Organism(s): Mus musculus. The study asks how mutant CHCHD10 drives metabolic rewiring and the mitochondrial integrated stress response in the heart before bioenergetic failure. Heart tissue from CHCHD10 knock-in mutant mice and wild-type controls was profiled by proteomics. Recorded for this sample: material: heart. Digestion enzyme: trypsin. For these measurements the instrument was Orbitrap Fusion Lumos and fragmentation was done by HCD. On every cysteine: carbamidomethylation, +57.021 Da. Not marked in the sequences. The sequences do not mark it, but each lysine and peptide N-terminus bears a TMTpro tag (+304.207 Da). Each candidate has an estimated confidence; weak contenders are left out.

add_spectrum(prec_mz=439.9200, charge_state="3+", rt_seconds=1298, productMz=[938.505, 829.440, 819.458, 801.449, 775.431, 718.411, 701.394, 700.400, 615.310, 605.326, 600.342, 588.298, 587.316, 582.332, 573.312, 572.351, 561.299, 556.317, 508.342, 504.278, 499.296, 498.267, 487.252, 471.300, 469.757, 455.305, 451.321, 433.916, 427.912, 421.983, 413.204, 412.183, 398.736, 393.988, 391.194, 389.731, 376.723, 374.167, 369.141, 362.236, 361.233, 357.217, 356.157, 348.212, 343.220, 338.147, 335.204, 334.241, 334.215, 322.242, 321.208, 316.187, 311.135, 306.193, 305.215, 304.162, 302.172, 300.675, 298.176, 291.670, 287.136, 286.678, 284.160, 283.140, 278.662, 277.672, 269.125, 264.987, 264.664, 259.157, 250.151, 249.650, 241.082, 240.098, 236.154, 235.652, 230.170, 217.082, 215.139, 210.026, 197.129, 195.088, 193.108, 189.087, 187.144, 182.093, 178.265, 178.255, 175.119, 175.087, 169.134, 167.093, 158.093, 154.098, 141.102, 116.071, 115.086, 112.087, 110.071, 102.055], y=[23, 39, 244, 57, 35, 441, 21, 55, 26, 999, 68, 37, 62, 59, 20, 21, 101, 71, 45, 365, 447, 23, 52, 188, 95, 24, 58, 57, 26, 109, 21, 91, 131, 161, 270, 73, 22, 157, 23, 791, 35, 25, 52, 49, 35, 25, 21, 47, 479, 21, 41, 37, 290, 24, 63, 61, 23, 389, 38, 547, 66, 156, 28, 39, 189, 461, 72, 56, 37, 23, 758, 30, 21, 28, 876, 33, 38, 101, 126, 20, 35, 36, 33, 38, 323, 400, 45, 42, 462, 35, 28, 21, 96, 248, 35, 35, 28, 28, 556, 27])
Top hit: GHTLTLSER
Reliability: 99%
Other contenders: none in contention
PTMs: only the fixed ones
Theoretical neutral mass: 1316.7373 Da
Explained intensity: 63%
Bonds covered: 8 of 8
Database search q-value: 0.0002
Protein: Propionyl-CoA carboxylase alpha chain, mitochondrial (Pcca, Q91ZA3)
Position in protein: 510-518
Residues the ladder does not order: none
Fragment assignments: 175.12 -> y1, 304.16 -> y2, 391.19 -> y3, 504.28 -> y4, 605.33 -> y5, 718.41 -> y6, 819.46 -> y7, 362.24 -> b1, 499.30 -> b2, 250.15 -> b2 2+, 600.34 -> b3, 300.68 -> b3 2+, 357.22 -> b4 2+, 158.09 -> y1-NH3, 287.14 -> y2-NH3, 374.17 -> y3-NH3, 487.25 -> y4-NH3, 587.32 -> y5-H2O, 588.30 -> y5-NH3, 700.40 -> y6-H2O, 801.45 -> y7-H2O, 938.51 -> y8-H2O, 469.76 -> y8-H2O 2+, 582.33 -> b3-H2O, 291.67 -> b3-H2O 2+, 348.21 -> b4-H2O 2+, 398.74 -> b5-H2O 2+, 334.24 -> a1, 471.30 -> a2, 572.35 -> a3, 433.92 -> precursor-H2O 3+, 187.14 -> int TL-CO, 189.09 -> int SE-CO, 197.13 -> int TL-H2O, 215.14 -> int TL, 217.08 -> int SE, 284.16 -> int TLS-H2O, 298.18 -> int TLT-H2O, 302.17 -> int TLS, 316.19 -> int TLT, 102.06 -> immonium E, 110.07 -> immonium H, 112.09 -> immonium R-NH3, 305.22 -> cleaved tag